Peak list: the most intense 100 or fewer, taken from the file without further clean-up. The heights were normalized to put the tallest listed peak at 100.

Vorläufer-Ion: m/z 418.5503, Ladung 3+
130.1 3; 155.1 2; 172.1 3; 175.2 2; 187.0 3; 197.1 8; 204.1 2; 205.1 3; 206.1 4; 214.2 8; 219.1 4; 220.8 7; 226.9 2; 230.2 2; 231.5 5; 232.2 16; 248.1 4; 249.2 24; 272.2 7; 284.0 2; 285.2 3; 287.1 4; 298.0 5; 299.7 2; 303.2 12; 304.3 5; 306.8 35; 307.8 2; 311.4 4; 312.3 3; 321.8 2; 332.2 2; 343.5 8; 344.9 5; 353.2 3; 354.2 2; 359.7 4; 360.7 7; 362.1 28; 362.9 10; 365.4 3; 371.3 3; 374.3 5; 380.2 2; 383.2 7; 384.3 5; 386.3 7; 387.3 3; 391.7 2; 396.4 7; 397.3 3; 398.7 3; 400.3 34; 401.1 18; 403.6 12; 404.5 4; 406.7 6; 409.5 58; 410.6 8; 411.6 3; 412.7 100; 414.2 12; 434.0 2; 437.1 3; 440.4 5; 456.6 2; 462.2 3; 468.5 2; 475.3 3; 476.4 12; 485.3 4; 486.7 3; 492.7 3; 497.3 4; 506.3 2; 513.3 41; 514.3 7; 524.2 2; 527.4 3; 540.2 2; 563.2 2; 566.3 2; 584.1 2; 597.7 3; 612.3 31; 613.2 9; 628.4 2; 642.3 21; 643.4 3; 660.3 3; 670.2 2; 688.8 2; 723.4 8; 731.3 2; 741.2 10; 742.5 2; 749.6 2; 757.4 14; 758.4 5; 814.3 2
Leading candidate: RLSGVEDGHQR (prob. 99%)
Modifications: none; Calculated monoisotopic mass: 1252.6272 Da; Mass error: +1.5 ppm; Share of listed intensity explained: 47%; Backbone bonds with an ion: 6 of 10; From protein: Collagen alpha-1(XV) chain (COL15A1, P39059); Measured neutral mass: 1252.629 Da; Peptide ends: one end was not made by the enzyme; Residues whose order the peaks leave open: R1-G4, G8-H9
Marked peaks:
* 175.2 = y1
* 249.2 = y4^2
* 303.2 = y2
* 306.8 = y5^2
* 362.1 = y6-H2O^2
* 412.7 = parent-H2O^3
* 414.2 = b4
* 476.4 = b9^2
* 497.3 = y4
* 513.3 = b5
* 514.3 = b5 iso1
* 612.3 = y5
* 613.2 = y5 iso1
* 642.3 = b6
* 643.4 = b6 iso1
* 741.2 = y6
* 757.4 = b7
* 758.4 = b7 iso1

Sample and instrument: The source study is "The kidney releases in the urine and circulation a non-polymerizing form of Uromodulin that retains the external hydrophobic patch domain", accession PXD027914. The material is from Homo sapiens. Sample conditions: method: Orbitrap Fusion Lumos, chymotrypsin digest, CID. The proteins underwent chymotrypsin digestion. The fragmentation method was CID. Fragment tolerance: 0.5 m/z.